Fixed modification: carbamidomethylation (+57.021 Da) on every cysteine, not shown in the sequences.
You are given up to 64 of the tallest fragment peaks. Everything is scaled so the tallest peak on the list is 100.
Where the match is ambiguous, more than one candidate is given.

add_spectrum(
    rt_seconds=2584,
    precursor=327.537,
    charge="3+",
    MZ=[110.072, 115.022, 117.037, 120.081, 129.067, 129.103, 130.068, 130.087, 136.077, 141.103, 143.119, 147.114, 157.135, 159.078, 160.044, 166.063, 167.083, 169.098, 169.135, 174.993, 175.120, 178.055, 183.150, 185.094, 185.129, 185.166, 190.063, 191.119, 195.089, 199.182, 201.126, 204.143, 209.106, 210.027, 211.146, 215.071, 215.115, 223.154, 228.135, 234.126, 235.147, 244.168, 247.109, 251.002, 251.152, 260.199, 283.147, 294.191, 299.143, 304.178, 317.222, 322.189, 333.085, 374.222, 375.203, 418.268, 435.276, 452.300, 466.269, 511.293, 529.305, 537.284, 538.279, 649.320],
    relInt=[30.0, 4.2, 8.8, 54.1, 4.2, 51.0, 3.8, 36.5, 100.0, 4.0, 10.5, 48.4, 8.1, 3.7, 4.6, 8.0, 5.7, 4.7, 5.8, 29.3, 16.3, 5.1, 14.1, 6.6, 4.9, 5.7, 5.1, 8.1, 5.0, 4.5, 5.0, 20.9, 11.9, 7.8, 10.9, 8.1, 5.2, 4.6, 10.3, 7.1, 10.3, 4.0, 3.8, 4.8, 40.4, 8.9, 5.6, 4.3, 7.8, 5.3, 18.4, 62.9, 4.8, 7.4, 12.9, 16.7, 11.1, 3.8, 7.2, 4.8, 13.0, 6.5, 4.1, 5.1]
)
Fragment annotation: 110.072 (imm. H); 129.103 (y1-H2O); 130.087 (y1-NH3); 147.114 (y1); 201.126 (y4-NH3 2+); 223.154 (a2); 251.152 (b2); 260.199 (y2); 294.191 (a3); 304.178 (b3-H2O); 317.222 (y3); 322.189 (b3); 418.268 (y4); 435.276 (b4); 529.305 (y5-NH3)
Best candidate: LHALQTGLK
Probability correct: 0.99
Matched intensity: 41%
Backbone bonds with an ion: 7 of 8
Source protein: 1110059p08rik-like protein (732946, Q1HQ07)
Position in protein: 37-45
Species: Bombyx mori
Measured neutral mass: 979.589 Da
Residues the ladder does not order: L1-H2

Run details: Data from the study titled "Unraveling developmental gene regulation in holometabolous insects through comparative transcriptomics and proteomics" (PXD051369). The analysed material came from Bombyx mori. The sample: material: whole animal; time: egg, freshly laid (white); stage: egg. The proteins underwent trypsin digestion. Which instrument and fragmentation? Orbitrap Exploris 480 and HCD.